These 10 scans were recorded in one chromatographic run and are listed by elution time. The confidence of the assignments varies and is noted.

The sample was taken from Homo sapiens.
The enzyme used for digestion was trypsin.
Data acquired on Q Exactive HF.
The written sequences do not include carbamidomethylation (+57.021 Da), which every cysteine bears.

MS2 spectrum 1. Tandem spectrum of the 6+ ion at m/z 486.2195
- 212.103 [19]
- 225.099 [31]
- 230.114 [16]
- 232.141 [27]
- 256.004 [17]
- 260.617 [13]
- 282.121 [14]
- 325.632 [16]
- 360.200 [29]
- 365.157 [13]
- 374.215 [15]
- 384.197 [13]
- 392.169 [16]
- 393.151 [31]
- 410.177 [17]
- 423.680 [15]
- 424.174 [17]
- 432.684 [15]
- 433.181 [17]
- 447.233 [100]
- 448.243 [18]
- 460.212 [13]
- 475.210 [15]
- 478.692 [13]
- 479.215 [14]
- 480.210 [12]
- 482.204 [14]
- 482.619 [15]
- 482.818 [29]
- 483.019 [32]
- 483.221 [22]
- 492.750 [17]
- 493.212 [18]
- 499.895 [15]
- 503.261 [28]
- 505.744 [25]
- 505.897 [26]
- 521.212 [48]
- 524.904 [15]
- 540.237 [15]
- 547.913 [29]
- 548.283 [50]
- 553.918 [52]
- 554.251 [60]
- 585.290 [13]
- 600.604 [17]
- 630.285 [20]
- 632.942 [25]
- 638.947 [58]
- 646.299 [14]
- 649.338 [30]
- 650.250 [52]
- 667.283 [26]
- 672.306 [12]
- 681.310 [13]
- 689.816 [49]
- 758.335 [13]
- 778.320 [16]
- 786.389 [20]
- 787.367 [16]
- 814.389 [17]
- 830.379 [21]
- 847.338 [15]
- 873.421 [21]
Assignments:
232.14	y2
360.20	y3
447.23	y4
548.28	y5
786.39	y7
873.42	y8
505.74	y9++
646.30	y12++
689.82	y13++
460.21	y13+++
505.90	y14+++
524.90	y15+++
830.38	y16++
553.92	y16+++
410.18	b4
667.28	b6
681.31	y13-NH3++
392.17	b4-H2O
393.15	b4-NH3
521.21	b5-NH3
260.62	b5-H2O++
650.25	b6-NH3
325.63	b6-NH3++
778.32	b7-NH3
432.68	b8-H2O++
433.18	b8-NH3++
483.22	prec-NH3^6
225.10	int. SH
282.12	int. GSH
482.20	int. SHQE
554.25	y16+++ 13C
Rank 1: QGSHQEQSVDRSGHSGSHHSHTTSQGR isolated at M+1
Match probability: 40%
Other contenders: QGSHQEQSVDR[+0.9840]SGHSGSHHSHTTSQGR (35%); QGSHQEQ[+0.9840]SVDRSGHSGSHHSHTTSQGR (5%); something unlisted (20%)
Taxon: Homo sapiens

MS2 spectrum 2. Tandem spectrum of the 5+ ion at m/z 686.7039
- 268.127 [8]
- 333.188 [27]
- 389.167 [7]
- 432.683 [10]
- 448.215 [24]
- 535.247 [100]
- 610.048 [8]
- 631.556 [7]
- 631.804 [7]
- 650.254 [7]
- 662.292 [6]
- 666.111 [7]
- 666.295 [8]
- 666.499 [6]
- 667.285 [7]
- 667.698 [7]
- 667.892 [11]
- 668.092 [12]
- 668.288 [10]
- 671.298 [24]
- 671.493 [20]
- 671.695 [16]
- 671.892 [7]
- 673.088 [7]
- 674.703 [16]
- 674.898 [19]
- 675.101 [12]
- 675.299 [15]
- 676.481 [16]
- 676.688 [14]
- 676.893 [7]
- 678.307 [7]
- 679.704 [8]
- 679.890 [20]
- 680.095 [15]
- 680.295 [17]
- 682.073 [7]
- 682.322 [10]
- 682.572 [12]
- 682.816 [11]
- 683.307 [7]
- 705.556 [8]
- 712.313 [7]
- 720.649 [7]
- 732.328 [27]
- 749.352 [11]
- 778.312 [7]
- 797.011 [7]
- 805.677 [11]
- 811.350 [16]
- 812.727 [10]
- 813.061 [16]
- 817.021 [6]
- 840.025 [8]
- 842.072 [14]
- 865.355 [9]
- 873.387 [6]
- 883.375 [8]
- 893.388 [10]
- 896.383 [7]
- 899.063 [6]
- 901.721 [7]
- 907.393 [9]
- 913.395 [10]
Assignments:
333.19	y3
448.22	y4
535.25	y5
268.13	y5++
811.35	b15++
883.38	b17++
913.40	b26+++
650.25	b6-H2O
778.31	b7-H2O
Rank 1: Q[+0.9840]GSHQEQSVDRSGHSGSHHSHTTSQGRSDASR isolated at M+1
Match probability: 20%
Other contenders: QGSHQEQ[+0.9840]SVDRSGHSGSHHSHTTSQGRSDASR isolated at M+1 (15%); QGSHQEQSVDRSGHSGSHHSHTTSQ[+0.9840]GRSDASR isolated at M+1 (10%); QGSHQEQSVDRSGHSGSHHSHTTSQGRSDASR isolated at M+2 (10%); something unlisted (45%)

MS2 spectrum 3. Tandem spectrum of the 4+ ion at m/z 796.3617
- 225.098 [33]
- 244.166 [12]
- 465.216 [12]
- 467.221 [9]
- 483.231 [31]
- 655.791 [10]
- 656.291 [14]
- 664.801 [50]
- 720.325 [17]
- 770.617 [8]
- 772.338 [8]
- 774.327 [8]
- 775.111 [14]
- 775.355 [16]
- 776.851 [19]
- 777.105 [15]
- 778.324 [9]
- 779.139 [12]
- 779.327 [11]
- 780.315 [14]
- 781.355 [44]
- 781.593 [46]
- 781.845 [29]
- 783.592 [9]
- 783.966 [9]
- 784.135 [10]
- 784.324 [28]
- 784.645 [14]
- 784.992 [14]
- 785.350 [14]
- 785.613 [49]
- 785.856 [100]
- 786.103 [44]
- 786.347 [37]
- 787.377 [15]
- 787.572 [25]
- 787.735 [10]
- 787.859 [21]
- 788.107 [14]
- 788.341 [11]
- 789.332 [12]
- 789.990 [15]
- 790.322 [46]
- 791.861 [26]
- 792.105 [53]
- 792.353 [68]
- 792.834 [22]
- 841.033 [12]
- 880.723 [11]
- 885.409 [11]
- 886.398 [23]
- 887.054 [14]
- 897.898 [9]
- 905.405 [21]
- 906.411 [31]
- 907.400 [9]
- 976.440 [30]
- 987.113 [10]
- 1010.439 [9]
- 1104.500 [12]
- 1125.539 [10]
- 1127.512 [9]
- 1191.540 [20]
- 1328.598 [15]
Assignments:
720.33	y7
905.41	y9
976.44	y10
1104.50	y11
1191.54	y12
1328.60	y13
664.80	y13++
225.10	b2
655.79	b12++
656.29	y13-NH3++
781.36	b7-H2O
906.41	y9 13C
Rank 1: HSGSRHHEASSHADISRHSQAGQGQSEGSR isolated at M+2
Match probability: 75%
Other contenders: HSGSRHHEASSHADISRHSQ[+0.9840]AGQGQSEGSR isolated at M+1 (10%)
Taxon: Homo sapiens

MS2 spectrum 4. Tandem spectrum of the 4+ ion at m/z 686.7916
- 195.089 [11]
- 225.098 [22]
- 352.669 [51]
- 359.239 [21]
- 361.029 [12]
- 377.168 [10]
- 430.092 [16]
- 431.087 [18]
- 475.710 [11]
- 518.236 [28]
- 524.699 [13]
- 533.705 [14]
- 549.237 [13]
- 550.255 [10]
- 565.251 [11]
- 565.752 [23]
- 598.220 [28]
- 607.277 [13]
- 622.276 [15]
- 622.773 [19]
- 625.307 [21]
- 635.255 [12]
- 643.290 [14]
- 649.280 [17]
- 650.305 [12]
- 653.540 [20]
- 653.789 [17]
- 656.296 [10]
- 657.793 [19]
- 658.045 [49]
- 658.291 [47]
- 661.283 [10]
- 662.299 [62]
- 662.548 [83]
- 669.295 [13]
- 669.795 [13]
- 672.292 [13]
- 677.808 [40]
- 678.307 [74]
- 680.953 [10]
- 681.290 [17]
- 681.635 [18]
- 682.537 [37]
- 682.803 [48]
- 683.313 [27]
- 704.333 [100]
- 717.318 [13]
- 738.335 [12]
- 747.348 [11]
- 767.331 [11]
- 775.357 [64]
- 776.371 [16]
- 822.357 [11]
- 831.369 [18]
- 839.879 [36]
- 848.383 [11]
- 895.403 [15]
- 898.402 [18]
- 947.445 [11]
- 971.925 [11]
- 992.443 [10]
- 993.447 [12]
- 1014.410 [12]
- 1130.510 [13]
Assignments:
550.26	y6
607.28	y7
704.33	y8
352.67	y8++
898.40	y10
518.24	y11++
625.31	y13++
775.36	y16++
839.88	y17++
533.71	b9++
598.22	b10++
635.26	b17+++
680.95	b18+++
738.34	y15-NH3++
831.37	y17-NH3++
895.40	y18-NH3++
565.25	b5-H3PO4
377.17	b7-H3PO4++
524.70	b9-H2O++
549.24	b10-H3PO4++
971.93	b18-H3PO4++
662.30	prec-H3PO4++++
682.54	prec-NH3++++
195.09	int. HG
225.10	int. HS
662.55	prec-H3PO4++++ 13C
681.29	b18+++ 13C
Rank 1: DS[+79.9663]SRHSTSQEGQDTIHGHPGSSSGGR
Match probability: 25%
Other contenders: DSS[+79.9663]RHSTSQEGQDTIHGHPGSSSGGR (25%); DSSRHS[+79.9663]TSQEGQDTIHGHPGSSSGGR (20%); DSSRHST[+79.9663]SQEGQDTIHGHPGSSSGGR (10%); something unlisted (20%)
Taxon: Homo sapiens

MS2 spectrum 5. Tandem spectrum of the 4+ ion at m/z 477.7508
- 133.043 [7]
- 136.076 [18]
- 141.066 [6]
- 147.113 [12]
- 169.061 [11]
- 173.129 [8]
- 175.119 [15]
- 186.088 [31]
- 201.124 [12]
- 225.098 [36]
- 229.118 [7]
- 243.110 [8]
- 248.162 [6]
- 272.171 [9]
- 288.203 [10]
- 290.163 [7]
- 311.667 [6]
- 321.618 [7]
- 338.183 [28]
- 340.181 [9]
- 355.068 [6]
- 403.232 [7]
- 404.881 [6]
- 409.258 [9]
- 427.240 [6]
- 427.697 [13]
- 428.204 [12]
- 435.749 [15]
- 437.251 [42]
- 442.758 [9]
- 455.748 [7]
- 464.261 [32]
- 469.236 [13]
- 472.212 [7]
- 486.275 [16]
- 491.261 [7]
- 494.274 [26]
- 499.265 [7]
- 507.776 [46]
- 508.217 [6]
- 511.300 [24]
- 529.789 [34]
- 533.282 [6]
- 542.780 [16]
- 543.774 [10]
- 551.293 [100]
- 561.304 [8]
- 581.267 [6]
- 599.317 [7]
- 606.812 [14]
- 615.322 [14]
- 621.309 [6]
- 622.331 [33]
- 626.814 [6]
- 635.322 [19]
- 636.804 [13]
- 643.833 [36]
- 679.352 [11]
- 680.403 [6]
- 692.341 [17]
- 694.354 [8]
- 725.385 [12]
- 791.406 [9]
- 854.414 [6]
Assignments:
175.12	y1
272.17	y2
435.75	y7++
464.26	y8++
507.78	y9++
551.29	y10++
615.32	y11++
643.83	y12++
225.10	b2
338.18	b3
437.25	b4
494.27	b5
622.33	b6
311.67	b6++
679.35	b7
340.18	b7++
499.27	y4-NH3
427.24	y7-NH3++
455.75	y8-NH3++
542.78	y10-NH3++
606.81	y11-NH3++
635.32	y12-NH3++
409.26	a4
173.13	int. SL-CO
186.09	int. GQ
201.12	int. SL
243.11	int. GQG
Rank 1: HSLVGQGQSSGPRTSR[+0.9840]PR
Match probability: 50%
Other contenders: HSLVGQGQSSGPR[+0.9840]TSRPR (40%)
Taxon: Homo sapiens

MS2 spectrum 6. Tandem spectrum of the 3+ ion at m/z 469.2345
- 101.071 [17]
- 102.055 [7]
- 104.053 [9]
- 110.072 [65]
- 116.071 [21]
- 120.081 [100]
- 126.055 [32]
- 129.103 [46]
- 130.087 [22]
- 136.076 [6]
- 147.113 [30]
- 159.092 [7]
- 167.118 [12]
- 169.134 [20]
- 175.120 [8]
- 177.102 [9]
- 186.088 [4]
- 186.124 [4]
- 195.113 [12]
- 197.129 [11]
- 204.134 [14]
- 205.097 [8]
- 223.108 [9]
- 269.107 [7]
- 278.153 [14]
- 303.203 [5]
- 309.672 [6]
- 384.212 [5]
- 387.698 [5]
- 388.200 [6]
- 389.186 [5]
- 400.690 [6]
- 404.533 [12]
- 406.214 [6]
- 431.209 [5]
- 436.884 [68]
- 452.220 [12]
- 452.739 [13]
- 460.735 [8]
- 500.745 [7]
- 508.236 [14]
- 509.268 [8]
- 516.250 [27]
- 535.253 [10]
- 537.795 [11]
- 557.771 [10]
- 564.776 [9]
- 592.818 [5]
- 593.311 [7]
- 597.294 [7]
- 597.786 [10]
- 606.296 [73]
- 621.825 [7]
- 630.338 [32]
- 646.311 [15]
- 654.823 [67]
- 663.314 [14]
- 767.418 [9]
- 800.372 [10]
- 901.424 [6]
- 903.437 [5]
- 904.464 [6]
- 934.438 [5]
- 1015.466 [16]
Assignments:
147.11	y1
278.15	y2
406.21	y3
535.25	y4
663.31	y5
800.37	y6
400.69	y6++
901.42	y7
1015.47	y8
508.24	y8++
557.77	y9++
606.30	y10++
404.53	y10+++
654.82	y11++
436.88	y11+++
195.11	b2
500.75	b9++
564.78	b10++
129.10	y1-H2O
130.09	y1-NH3
388.20	y3-H2O
389.19	y3-NH3
597.29	y10-H2O++
597.79	y10-NH3++
646.31	y11-NH3++
177.10	b2-H2O
167.12	a2
169.13	int. PV-CO
197.13	int. PV
101.07	imm. Q
102.06	imm. E
104.05	imm. M
110.07	imm. H
Rank 1: PPPVNTHQEQMK
Match probability: 99%
PTMs: none; Backbone bonds with an ion: 11 of 11; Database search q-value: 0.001; Taxon: Homo sapiens

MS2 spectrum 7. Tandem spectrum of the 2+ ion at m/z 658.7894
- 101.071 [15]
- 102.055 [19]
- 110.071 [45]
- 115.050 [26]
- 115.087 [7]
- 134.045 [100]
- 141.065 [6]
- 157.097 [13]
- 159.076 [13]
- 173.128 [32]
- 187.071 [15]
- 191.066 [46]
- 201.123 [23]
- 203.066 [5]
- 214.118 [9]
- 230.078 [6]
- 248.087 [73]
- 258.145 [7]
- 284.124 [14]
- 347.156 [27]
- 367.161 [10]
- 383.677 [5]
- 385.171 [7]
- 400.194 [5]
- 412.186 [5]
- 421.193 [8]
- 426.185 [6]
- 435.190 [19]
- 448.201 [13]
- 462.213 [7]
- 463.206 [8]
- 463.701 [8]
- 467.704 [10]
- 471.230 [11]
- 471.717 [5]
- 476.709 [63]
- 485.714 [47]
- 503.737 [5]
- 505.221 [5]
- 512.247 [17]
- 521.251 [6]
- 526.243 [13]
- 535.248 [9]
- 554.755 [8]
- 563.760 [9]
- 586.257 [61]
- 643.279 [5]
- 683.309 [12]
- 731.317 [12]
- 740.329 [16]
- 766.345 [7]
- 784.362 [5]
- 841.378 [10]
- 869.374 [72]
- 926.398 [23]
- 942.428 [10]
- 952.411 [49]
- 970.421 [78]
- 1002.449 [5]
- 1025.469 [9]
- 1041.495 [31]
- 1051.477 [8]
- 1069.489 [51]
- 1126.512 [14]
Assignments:
134.05	y1
191.07	y2
248.09	y3
347.16	y4
448.20	y5
731.32	y8
1002.45	y10
187.07	b2
471.23	b4
586.26	b5
683.31	b6
740.33	b7
869.37	b8
435.19	b8++
970.42	b9
485.71	b9++
1069.49	b10
535.25	b10++
1126.51	b11
563.76	b11++
230.08	y3-H2O
426.19	b8-H2O++
952.41	b9-H2O
476.71	b9-H2O++
1051.48	b10-H2O
526.24	b10-H2O++
554.76	b11-H2O++
159.08	a2
841.38	a8
942.43	a9
1041.50	a10
115.05	int. GG
157.10	int. VG
173.13	int. TV-CO
201.12	int. TV
214.12	int. VGG
258.15	int. TVG
284.12	int. PGE
385.17	int. PGET
400.19	int. QRD
101.07	imm. Q
102.06	imm. E
Rank 1: GEQRDPGETVGGD
Match probability: 99%
PTMs: none; Backbone bonds with an ion: 11 of 12; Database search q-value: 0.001; Taxon: Homo sapiens

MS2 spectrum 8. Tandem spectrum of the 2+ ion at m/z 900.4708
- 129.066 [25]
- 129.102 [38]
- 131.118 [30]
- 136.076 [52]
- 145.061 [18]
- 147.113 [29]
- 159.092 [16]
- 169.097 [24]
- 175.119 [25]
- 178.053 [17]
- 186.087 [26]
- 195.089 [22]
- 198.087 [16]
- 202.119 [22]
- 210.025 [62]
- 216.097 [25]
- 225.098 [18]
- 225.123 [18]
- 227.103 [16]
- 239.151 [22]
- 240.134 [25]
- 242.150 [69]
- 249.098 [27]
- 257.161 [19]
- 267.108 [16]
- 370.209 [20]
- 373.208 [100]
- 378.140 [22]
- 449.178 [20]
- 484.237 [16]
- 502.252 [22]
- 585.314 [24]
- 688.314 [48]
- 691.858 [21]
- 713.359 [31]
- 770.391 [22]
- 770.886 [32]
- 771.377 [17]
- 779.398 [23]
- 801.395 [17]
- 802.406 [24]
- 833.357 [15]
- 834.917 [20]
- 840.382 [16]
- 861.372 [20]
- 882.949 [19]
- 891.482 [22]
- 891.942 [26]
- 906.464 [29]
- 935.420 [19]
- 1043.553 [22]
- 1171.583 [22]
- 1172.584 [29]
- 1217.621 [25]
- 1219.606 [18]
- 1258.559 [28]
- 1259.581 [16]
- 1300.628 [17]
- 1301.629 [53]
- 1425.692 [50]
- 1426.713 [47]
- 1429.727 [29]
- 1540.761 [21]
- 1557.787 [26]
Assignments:
147.11	y1
373.21	y3
502.25	y4
688.31	y6
801.40	y7
1171.58	y10
1300.63	y11
242.15	b2
370.21	b3
713.36	b12++
129.10	y1-H2O
484.24	y4-H2O
225.12	b2-NH3
802.41	y7 13C
1172.58	y10 13C
1301.63	y11 13C
Rank 1: LQQKEEQLLGEEPEK isolated at M+2
Match probability: 75%
Other contenders: LQQKEEQ[+0.9840]LLGEEPEK isolated at M+1 (20%)
Taxon: Homo sapiens

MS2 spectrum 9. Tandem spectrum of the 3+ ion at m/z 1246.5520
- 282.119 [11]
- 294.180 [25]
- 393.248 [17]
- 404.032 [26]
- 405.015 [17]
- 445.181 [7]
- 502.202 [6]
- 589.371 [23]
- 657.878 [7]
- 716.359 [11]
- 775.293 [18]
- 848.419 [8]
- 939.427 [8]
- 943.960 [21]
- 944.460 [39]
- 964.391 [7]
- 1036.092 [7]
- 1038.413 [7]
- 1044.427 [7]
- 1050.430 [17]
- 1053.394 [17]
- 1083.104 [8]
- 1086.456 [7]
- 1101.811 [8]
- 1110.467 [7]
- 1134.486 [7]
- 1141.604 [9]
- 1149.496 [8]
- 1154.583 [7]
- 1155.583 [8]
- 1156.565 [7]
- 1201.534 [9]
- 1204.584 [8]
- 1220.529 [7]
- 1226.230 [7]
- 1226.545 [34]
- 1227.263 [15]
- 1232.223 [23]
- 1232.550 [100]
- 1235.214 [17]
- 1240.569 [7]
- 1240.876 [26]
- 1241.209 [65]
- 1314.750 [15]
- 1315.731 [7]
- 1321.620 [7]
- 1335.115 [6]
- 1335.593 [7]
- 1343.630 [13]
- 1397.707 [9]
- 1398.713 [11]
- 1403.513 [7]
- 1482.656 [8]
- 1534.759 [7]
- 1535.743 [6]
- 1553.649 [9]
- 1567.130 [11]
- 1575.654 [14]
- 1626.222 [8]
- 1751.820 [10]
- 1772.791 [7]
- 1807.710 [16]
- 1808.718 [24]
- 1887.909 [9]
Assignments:
294.18	y2
393.25	y3
589.37	y5
1154.58	y10
1397.71	y13
1534.76	y14
943.96	y17++
282.12	b3
445.18	b4
502.20	b5
775.29	b8
1053.39	b10
944.46	y17++ 13C
1155.58	y10 13C
1398.71	y13 13C
Rank 1: HGSYGSADYDYGESGFRHSQHGSVSYNSNPVVFK isolated at M+2
Match probability: 70%
Other contenders: HGSYGSADYDYGESGFRHSQ[+0.9840]HGSVSYNSNPVVFK isolated at M+1 (15%); something unlisted (15%)
Taxon: Homo sapiens

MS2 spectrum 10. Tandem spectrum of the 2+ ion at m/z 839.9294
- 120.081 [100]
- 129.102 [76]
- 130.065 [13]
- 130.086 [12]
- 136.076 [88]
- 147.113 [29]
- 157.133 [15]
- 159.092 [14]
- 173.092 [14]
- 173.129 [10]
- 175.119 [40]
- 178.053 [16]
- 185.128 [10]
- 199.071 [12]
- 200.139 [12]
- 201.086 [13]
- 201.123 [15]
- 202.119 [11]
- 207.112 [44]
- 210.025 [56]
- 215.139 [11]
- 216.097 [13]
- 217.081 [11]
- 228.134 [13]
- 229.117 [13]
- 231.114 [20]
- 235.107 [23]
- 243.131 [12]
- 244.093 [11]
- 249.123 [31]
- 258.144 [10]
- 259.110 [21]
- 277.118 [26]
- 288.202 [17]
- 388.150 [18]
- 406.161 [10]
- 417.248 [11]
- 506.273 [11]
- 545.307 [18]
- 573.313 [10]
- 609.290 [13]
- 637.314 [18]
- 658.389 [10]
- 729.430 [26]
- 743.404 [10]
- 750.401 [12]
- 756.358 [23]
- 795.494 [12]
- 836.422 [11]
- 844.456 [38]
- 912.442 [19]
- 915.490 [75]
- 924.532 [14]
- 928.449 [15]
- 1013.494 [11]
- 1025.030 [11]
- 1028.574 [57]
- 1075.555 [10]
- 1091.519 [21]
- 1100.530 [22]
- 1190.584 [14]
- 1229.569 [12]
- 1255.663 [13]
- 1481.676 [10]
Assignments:
175.12	y1
288.20	y2
417.25	y3
545.31	y4
658.39	y5
729.43	y6
844.46	y7
915.49	y8
1028.57	y9
277.12	b2
406.16	b3
506.27	y9-NH3++
259.11	b2-H2O
388.15	b3-H2O
249.12	a2
120.08	imm. F
Rank 1: EFESRLADALQELR isolated at M+2
Match probability: 90%
PTMs: none; Backbone bonds with an ion: 11 of 13; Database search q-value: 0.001; Taxon: Homo sapiens